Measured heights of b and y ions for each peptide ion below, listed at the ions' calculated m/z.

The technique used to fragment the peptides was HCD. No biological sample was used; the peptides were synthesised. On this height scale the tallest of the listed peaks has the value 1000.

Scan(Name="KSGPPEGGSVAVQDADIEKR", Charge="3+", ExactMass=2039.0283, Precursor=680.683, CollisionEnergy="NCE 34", peak_list=[
    (846.4316,1000,"y7"),
    (967.4843,850,"b11"),
    (974.4902,840,"y8"),
    (731.4046,640,"y6"),
    (545.3406,550,"y4"),
    (303.2139,520,"y2"),
    (797.3788,490,"b9"),
    (896.4472,470,"b10"),
    (175.1190,380,"y1"),
    (660.3675,340,"y5"),
    (1073.5586,260,"y9"),
    (1066.5527,240,"b12"),
    (432.2565,190,"y3"),
    (1144.5957,190,"y10"),
    (956.4739,150,"y19^2"),
    (484.2458,140,"b11^2"),
    (366.2060,120,"y6^2"),
    (399.1931,120,"b9^2"),
    (487.7487,120,"y8^2"),
    (596.3038,110,"b6"),
    (884.4472,110,"y17^2"),
    (448.7273,90,"b10^2"),
    (537.2829,90,"y9^2"),
    (835.9208,90,"y16^2"),
    (710.3468,80,"b8"),
    (330.6874,60,"y5^2"),
    (370.2085,60,"b4"),
    (423.7194,60,"y7^2"),
    (216.1343,50,"b2"),
    (273.1739,50,"y4^2"),
    (572.8015,50,"y10^2"),
    (653.3253,40,"b7"),
    (533.7800,30,"b12^2"),
    (912.9579,30,"y18^2"),
    (327.1663,20,"b7^2"),
    (467.2613,20,"b5"),
    (655.3228,20,"b14^2"),
    (722.8732,20,"y14^2"),
    (787.3945,20,"y15^2")
])

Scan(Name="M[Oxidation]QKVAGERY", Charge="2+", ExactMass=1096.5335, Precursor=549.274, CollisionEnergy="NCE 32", peak_list=[
    (694.3519,1000,"y6"),
    (595.2834,890,"y5"),
    (822.4468,680,"y7"),
    (524.2463,260,"y4"),
    (276.1013,250,"b2"),
    (411.7271,120,"y7^2"),
    (503.2646,110,"b4"),
    (338.1823,70,"y2"),
    (404.1962,70,"b3"),
    (950.5054,70,"y8"),
    (458.7371,50,"b8^2"),
    (574.3018,30,"b5"),
    (475.7563,20,"y8^2"),
    (347.6796,10,"y6^2"),
    (760.3658,10,"b7")
])

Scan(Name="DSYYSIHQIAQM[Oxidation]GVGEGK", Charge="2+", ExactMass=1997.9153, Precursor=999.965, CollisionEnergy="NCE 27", peak_list=[
    (390.1983,1000,"y4"),
    (1270.6208,1000,"y12"),
    (204.1343,750,"y2"),
    (866.3679,750,"b7"),
    (892.4193,750,"y9"),
    (994.4265,750,"b8"),
    (1107.5105,750,"b9"),
    (1133.5619,750,"y11"),
    (546.2882,500,"y6"),
    (635.8141,500,"y12^2"),
    (693.3236,500,"y7"),
    (817.4037,500,"y15^2"),
    (942.4515,500,"y17^2"),
    (1005.5034,500,"y10"),
    (1178.5476,500,"b10"),
    (366.1296,250,"b3"),
    (735.8721,250,"y14^2"),
    (821.3822,250,"y8"),
    (1609.7316,250,"b14")
])

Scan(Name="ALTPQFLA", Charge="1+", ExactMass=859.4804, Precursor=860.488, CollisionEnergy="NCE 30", peak_list=[
    (575.3188,1000,"y5"),
    (658.3559,246,"b6"),
    (185.1284,158,"b2"),
    (286.1761,158,"b3"),
    (676.3665,123,"y6"),
    (350.2074,70,"y3"),
    (478.2660,53,"y4"),
    (511.2875,53,"b5"),
    (203.1390,35,"y2"),
    (771.4399,35,"b7")
])

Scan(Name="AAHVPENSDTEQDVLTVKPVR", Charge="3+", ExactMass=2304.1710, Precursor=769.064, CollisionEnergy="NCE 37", peak_list=[
    (280.1404,1000,"b3"),
    (812.5353,330,"y7"),
    (699.4512,310,"y6"),
    (371.2401,280,"y3"),
    (379.2088,260,"b4"),
    (911.6036,190,"y8"),
    (499.3351,180,"y4"),
    (1026.6306,170,"y9"),
    (598.4035,140,"y5"),
    (175.1190,110,"y1"),
    (1154.6892,70,"y10"),
    (1283.7318,60,"y11"),
    (350.2292,50,"y6^2"),
    (921.4061,40,"b9"),
    (963.9920,40,"y17^2"),
    (1151.4963,40,"b11"),
    (1384.7794,40,"y12"),
    (605.3042,30,"b6"),
    (1586.8384,30,"y14"),
    (406.7713,20,"y7^2"),
    (1493.6503,20,"b14")
])

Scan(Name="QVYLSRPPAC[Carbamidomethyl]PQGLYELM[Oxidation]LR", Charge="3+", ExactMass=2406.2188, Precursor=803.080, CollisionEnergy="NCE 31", peak_list=[
    (1090.5532,1000,"y18^2"),
    (952.4795,364,"y16^2"),
    (1010.5339,364,"y8"),
    (228.1343,333,"b2"),
    (840.4284,333,"y6"),
    (1009.0215,303,"y17^2"),
    (830.9129,212,"y14^2"),
    (548.3225,167,"y4"),
    (618.3263,167,"y10^2"),
    (677.3651,167,"y5"),
    (175.1190,151,"y1"),
    (1235.6453,151,"y10"),
    (391.1976,136,"b3"),
    (1012.5574,106,"b9"),
    (782.3865,91,"y13^2"),
    (435.2384,76,"y3"),
    (747.4148,76,"b6"),
    (1138.5925,76,"y9"),
    (1140.0874,76,"y19^2"),
    (288.2030,45,"y2"),
    (698.3416,45,"y11^2"),
    (908.9635,45,"y15^2"),
    (1660.8186,45,"y14")
])